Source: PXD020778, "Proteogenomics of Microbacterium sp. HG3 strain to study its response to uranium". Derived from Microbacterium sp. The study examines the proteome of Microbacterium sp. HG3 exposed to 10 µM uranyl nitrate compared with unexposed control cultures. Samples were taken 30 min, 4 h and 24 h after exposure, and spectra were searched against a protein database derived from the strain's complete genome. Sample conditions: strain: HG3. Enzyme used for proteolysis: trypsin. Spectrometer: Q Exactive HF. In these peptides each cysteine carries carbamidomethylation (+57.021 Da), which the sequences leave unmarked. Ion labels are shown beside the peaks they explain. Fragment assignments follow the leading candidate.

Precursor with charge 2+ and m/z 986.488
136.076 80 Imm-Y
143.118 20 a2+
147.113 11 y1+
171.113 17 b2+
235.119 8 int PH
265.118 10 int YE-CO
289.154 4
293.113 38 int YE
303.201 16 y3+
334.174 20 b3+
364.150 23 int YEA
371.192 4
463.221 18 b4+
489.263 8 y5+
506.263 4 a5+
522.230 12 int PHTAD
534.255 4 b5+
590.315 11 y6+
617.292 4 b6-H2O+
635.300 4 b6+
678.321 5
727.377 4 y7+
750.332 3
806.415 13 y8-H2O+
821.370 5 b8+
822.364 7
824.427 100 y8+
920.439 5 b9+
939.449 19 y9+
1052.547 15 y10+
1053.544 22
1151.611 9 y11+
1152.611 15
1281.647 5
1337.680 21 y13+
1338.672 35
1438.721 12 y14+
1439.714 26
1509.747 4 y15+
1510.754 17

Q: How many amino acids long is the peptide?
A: 19 amino acid residues.

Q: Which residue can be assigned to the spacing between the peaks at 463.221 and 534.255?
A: Observed difference: 71.034. Matching residue: alanine (A). Residue mass: 71.037.

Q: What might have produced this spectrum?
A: AVYEATGEVIDPHTADGVK
Chance of being right: 0.99

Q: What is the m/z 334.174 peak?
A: The ion at m/z 334.174 is b3+, corresponding to the first 3 residues (AVY), charge 1+.